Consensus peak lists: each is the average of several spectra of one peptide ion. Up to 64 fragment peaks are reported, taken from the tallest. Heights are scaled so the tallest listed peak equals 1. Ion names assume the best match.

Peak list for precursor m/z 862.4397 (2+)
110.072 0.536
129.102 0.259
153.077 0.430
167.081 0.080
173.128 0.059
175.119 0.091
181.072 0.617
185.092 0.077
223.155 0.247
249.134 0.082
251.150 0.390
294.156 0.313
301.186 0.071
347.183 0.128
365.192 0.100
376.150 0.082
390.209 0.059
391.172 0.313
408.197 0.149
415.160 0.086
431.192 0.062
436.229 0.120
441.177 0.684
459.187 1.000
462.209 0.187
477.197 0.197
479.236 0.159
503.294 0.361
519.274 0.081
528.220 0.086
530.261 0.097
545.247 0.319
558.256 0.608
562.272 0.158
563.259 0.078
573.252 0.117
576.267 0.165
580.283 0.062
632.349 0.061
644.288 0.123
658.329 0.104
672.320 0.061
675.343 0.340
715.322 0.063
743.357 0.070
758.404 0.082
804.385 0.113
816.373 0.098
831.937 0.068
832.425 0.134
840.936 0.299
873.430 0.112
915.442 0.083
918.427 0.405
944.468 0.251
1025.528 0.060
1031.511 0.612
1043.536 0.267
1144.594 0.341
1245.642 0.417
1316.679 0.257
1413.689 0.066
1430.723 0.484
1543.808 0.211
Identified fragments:
y(1) +R: 175.119
y(3) +NT: 390.209
y(4) +I: 503.294
y(6) +GD: 675.343
y(7) +E: 804.385
y(8) +N: 918.427
y(9) +I: 1031.511
y(10) +I: 1144.594
y(11) +T: 1245.642
y(12) +A: 1316.679
y(13) +N: 1430.723
y(14) +L: 1543.808
b(1) +[+43.0058]-H: 181.072
b(2) +L: 294.156
b(3) +N: 408.197
b(4) +A: 479.236
b(5) +T: 580.283
y(13)-NH3: 1413.689
b(3)-NH3: 391.172
b(4)-NH3: 462.209
b(5)-H2O: 562.272
b(5)-NH3: 563.259
a(1): 153.077
immonium H: 110.072
Assignment: [+43.0058]-HLNATIINEGDINTR, confident
Modified residues: carbamylation on the N-terminus
Chemical formula: C71H118N24O26
Matched intensity: 49%
Protein match: Phosphate acetyltransferase (pta, P0A9M8)
Position in protein: 238-252
Organism: Escherichia coli
Stretches of unproven order: G10-D11, N13-T14

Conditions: Sample organism: Escherichia coli. Frag. method: HCD.